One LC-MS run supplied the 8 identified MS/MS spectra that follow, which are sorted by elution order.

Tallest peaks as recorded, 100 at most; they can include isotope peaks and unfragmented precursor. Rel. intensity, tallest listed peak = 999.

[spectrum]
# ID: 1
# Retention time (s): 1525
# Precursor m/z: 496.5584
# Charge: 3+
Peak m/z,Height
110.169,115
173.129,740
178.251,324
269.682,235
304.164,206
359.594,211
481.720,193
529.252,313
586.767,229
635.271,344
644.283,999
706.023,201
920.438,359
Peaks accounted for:
304.164 → y(2) +ER
920.438 → y(7)
529.252 → y(8)++ +H
586.767 → y(9)++ +D
644.283 → y(10)++ +D
635.271 → y(10)-H2O++
173.129 → a(2)
Leading candidate: SLDDHEKETEER
How sure: 90%
Species: Caenorhabditis elegans

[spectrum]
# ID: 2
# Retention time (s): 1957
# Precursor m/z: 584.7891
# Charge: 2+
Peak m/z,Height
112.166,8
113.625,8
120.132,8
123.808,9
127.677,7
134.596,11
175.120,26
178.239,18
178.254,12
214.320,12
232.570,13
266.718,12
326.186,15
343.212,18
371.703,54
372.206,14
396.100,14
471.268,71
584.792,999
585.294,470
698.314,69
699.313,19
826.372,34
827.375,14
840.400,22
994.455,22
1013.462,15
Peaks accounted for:
175.120 → y(1) +R
343.212 → y(3) +PA
471.268 → y(4) +Q
371.703 → y(6)++ +RD
698.314 → b(6)
826.372 → b(7) +Q
994.455 → b(9) +PA
326.186 → y(3)-NH3
840.400 → y(7)-NH3
584.792 → p++
372.206 → y(6)++ isotope
585.294 → p++ isotope
699.313 → b(6) isotope
827.375 → b(7) isotope
Leading candidate: (-17.03)-QTVDRDQPAR
How sure: 90%
Species: Caenorhabditis elegans

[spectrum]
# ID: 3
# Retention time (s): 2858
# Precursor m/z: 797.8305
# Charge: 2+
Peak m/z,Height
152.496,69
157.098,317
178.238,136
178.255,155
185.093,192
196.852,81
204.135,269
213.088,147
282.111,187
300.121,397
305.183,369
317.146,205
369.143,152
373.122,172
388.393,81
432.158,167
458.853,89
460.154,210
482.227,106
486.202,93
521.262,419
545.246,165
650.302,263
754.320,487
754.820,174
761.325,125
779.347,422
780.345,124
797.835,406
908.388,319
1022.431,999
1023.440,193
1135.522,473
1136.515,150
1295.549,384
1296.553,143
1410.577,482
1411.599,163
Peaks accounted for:
204.135 → y(2) +GK
305.183 → y(3) +T
521.262 → y(5) +SE
650.302 → y(6) +E
779.347 → y(7) +E
908.388 → y(8) +E
1022.431 → y(9) +N
1135.522 → y(10) +L
1295.549 → y(11) +C(+57.02)
1410.577 → y(12) +D
754.320 → y(13)++ +P
185.093 → b(2) +SP
300.121 → b(3) +D
460.154 → b(4) +C(+57.02)
282.111 → b(3)-H2O
157.098 → a(2)
432.158 → a(4)
797.835 → p++
213.088 → PD internal
373.122 → PDC(+57.02) internal
486.202 → PDC(+57.02)L internal
754.820 → y(13)++ isotope
780.345 → y(7) isotope
1023.440 → y(9) isotope
1296.553 → y(11) isotope
Leading candidate: SPDC(+57.02)LNEEESETGK
How sure: 99%
Species: Caenorhabditis elegans

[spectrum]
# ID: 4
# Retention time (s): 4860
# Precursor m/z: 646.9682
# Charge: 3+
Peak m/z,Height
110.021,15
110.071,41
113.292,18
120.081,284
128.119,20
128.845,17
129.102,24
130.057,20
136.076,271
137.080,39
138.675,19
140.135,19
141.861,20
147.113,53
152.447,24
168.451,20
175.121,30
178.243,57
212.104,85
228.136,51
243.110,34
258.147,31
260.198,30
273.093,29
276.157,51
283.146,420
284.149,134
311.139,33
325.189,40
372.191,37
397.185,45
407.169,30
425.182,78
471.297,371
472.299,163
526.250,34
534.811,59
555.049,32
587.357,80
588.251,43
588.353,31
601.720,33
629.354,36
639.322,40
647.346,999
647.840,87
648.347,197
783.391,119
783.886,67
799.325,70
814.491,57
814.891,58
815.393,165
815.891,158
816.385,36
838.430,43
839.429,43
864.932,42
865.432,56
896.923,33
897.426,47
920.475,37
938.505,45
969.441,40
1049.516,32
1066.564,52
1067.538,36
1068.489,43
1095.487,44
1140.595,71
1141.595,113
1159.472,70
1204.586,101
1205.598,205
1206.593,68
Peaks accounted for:
147.113 → y(1) +K
260.198 → y(2) +L
471.297 → y(4) +PN
1204.586 → y(11)
814.891 → y(15)++
311.139 → b(2) +FY
129.102 → y(1)-H2O
1140.595 → y(11)-CH4SO
283.146 → a(2)
325.189 → PNL internal
425.182 → GETH internal
110.071 → Imm-H
120.081 → Imm-F
136.076 → Imm-Y
137.080 → Imm-Y isotope
284.149 → a(2) isotope
472.299 → y(4) isotope
Leading candidate: FYGETHPTSDM(+15.99)SVPNLK
How sure: 90%
Species: Caenorhabditis elegans

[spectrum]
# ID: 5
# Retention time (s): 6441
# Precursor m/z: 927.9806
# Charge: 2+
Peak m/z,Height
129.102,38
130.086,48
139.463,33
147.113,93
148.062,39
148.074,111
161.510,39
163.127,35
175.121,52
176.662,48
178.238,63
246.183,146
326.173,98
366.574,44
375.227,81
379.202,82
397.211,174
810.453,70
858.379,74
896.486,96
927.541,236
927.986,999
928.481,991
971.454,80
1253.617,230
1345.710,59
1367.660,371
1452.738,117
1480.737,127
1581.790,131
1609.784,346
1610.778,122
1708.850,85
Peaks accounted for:
147.113 → y(1) +K
246.183 → y(2) +V
375.227 → y(3) +E
326.173 → b(3) +(-17.03)-QLT
397.211 → b(4) +A
810.453 → b(8)
1253.617 → b(13)
1367.660 → b(14) +N
1480.737 → b(15) +L
1609.784 → b(16) +E
1708.850 → b(17) +V
129.102 → y(1)-H2O
130.086 → y(1)-NH3
379.202 → b(4)-H2O
1581.790 → a(16)
927.986 → p++
928.481 → p++ isotope
1610.778 → b(16) isotope
Leading candidate: (-17.03)-QLTALGSRPSGSDNLEVK
How sure: 90%
Species: Caenorhabditis elegans

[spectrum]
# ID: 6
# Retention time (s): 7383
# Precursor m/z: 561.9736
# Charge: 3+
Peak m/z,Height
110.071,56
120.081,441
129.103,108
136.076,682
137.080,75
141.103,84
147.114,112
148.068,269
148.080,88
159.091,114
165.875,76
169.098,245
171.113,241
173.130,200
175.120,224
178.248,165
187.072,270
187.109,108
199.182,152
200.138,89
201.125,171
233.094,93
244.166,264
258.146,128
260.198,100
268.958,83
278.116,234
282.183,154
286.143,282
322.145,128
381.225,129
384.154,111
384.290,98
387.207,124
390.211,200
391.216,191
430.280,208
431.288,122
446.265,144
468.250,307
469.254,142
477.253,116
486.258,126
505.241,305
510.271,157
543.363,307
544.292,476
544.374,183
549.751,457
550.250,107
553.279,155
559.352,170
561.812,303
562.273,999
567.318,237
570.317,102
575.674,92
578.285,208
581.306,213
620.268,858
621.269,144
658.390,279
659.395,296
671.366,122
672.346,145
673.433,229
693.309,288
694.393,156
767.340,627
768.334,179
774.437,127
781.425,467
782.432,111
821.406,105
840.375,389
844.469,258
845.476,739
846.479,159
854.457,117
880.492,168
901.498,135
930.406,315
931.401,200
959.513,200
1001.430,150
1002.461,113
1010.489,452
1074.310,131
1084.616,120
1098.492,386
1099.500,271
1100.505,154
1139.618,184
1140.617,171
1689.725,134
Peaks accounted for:
147.114 → y(1) +K
244.166 → y(2) +P
381.225 → y(3) +H
510.271 → y(4) +E
581.306 → y(5) +A
694.393 → y(6) +L
781.425 → y(7) +S
880.492 → y(8) +V
1139.618 → y(11) +SAT
570.317 → y(11)++
171.113 → b(2) +LG
129.103 → y(1)-H2O
110.071 → Imm-H
120.081 → Imm-F
782.432 → y(7) isotope
1140.617 → y(11) isotope
Leading candidate: LGNFLSATVSLAEHPK
How sure: 99%
Species: Caenorhabditis elegans

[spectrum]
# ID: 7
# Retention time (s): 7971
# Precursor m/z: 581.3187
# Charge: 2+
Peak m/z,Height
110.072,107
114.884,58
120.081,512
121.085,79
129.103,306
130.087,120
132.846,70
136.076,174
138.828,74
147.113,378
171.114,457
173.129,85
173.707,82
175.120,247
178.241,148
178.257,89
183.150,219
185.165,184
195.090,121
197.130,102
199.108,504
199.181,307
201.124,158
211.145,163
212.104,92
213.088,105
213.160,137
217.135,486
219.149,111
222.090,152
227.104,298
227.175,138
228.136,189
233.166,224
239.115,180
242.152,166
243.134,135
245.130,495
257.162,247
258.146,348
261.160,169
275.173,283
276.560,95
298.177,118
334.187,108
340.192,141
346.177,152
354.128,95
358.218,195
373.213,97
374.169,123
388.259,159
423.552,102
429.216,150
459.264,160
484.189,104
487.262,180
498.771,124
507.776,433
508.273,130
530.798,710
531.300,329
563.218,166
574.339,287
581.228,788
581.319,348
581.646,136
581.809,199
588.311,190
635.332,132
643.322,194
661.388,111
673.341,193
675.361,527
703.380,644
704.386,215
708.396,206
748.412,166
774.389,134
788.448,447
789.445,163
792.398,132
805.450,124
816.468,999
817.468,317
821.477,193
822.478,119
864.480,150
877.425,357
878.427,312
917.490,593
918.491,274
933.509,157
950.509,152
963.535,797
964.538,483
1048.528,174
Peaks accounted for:
147.113 → y(1) +K
275.173 → y(2) +Q
388.259 → y(3) +I
574.339 → y(4) +W
703.380 → y(5) +E
816.468 → y(6) +L
963.535 → y(7) +F
530.798 → y(8)++ +P
199.108 → b(2) +TP
346.177 → b(3) +F
459.264 → b(4) +L
588.311 → b(5) +E
774.389 → b(6) +W
129.103 → y(1)-H2O
130.087 → y(1)-NH3
257.162 → y(2)-H2O
258.146 → y(2)-NH3
171.114 → a(2)
581.319 → p++
358.218 → PFL internal
429.216 → LEW internal
673.341 → PFLEW internal
120.081 → Imm-F
121.085 → Imm-F isotope
531.300 → y(8)++ isotope
704.386 → y(5) isotope
817.468 → y(6) isotope
964.538 → y(7) isotope
Leading candidate: TPFLEWIQK
How sure: 99%
Species: Caenorhabditis elegans

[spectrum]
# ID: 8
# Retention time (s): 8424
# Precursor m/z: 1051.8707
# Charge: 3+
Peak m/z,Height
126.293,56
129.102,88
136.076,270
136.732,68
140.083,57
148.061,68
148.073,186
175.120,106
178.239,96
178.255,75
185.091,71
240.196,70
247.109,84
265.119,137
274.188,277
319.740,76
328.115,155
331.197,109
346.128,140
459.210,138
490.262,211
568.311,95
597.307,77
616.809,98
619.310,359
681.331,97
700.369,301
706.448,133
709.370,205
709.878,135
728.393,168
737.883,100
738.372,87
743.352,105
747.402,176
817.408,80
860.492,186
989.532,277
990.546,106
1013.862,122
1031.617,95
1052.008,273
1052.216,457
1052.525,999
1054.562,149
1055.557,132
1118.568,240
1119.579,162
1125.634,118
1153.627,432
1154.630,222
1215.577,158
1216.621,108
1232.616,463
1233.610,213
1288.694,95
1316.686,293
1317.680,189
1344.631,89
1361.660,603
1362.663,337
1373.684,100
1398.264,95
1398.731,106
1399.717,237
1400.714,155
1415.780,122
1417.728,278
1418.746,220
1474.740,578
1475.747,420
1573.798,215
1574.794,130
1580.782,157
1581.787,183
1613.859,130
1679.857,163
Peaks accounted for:
175.120 → y(1) +R
274.188 → y(2) +V
490.262 → y(4) +SE
619.310 → y(5) +E
747.402 → y(6) +K
860.492 → y(7) +L
989.532 → y(8) +E
1118.568 → y(9) +E
1232.616 → y(10) +N
616.809 → y(10)++
1361.660 → y(11) +E
681.331 → y(11)++
1474.740 → y(12) +L
737.883 → y(12)++
1573.798 → y(13) +V
346.128 → b(3) +DTE
459.210 → b(4) +L
728.393 → b(6) +IR
1054.562 → b(9) +PQT
1153.627 → b(10) +V
1316.686 → b(11) +Y
1417.728 → b(12) +T
709.370 → b(12)++
1580.782 → b(13) +Y
1679.857 → b(14) +V
1215.577 → y(10)-NH3
1344.631 → y(11)-NH3
328.115 → b(3)-H2O
568.311 → b(10)-H2O++
1399.717 → b(12)-H2O
700.369 → b(12)-H2O++
1125.634 → a(10)
1288.694 → a(11)
247.109 → YT-H2O internal
265.119 → YT internal
136.076 → Imm-Y
1055.557 → b(9) isotope
1119.579 → y(9) isotope
1154.630 → b(10) isotope
1233.610 → y(10) isotope
1317.680 → b(11) isotope
1362.663 → y(11) isotope
1400.714 → b(12)-H2O isotope
1475.747 → y(12) isotope
1574.794 → y(13) isotope
1581.787 → b(13) isotope
Leading candidate: DTELIRPQTVYTYVLENEELKESEVR
How sure: 99%
Species: Caenorhabditis elegans

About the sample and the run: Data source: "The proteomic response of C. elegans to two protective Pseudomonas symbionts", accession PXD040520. Species of origin: Caenorhabditis elegans. The digestion used trypsin. Fragment spectra were generated by HCD and measured on Orbitrap Fusion Lumos.